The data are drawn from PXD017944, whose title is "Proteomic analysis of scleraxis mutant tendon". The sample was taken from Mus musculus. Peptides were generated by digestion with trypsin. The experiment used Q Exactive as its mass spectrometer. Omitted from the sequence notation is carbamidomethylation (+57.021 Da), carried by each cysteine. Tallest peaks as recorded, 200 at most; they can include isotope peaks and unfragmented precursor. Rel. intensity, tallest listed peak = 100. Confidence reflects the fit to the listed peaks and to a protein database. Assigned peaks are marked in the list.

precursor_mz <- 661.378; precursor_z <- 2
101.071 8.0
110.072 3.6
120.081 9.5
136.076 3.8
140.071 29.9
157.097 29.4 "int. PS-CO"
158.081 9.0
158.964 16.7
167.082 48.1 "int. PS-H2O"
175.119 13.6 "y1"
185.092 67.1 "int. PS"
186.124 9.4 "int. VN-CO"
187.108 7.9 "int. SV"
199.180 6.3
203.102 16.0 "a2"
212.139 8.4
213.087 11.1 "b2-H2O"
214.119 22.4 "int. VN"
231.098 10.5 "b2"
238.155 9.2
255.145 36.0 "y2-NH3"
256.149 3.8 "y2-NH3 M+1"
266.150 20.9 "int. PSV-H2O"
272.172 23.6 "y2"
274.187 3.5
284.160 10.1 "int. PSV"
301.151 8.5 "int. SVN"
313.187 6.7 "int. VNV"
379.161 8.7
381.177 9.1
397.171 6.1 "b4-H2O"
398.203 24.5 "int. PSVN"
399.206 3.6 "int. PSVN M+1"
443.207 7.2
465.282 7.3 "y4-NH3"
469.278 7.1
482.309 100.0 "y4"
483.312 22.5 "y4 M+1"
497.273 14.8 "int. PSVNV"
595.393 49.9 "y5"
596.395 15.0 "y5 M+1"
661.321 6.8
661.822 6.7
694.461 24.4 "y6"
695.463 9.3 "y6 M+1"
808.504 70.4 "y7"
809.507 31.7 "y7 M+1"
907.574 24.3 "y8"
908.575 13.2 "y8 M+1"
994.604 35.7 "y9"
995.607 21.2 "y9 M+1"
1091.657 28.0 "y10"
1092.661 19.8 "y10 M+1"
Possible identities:
1. ETPSVNVIPLPR (prob. 99%)
Molecular formula: C59H100N16O18
Matched intensity: 85%
Bonds covered: 9 of 11
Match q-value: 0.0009
Measured neutral mass: 1320.741 Da
Stretches of unproven order: E1-T2, P9-L10